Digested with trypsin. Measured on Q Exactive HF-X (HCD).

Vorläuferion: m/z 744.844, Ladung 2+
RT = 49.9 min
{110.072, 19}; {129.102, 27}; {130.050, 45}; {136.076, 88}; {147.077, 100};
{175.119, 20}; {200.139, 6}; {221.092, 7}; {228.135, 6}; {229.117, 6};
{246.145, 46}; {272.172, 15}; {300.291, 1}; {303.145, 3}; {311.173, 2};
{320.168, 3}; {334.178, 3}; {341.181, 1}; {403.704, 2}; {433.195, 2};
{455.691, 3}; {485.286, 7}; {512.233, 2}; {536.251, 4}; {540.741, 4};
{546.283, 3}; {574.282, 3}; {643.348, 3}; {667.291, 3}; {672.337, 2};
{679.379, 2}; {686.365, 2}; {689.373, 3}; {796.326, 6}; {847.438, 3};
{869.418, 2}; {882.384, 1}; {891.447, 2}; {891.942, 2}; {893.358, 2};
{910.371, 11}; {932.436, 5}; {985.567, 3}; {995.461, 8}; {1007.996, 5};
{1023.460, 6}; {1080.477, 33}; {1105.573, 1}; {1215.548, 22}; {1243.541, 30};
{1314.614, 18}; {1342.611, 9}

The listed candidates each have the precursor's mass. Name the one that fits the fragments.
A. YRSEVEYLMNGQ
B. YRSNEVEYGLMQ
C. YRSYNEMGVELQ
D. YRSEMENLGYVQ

D

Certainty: 0.99
Fragment ions:
130.050  y1-NH3
136.076  Y immonium
147.077  y1
221.092  internal-GY
228.135  y2-H2O
229.117  y2-NH3
246.145  y2
303.145  b2-NH3
320.168  b2
334.178  internal-LGY
455.691  b7++
512.233  b8++
536.251  b4
540.741  b9++
667.291  b5
796.326  b6
882.384  a7
893.358  b7-NH3
910.371  b7
995.461  a8
1023.460  b8
1080.477  b9
1215.548  a10
1243.541  b10
1314.614  a11
1342.611  b11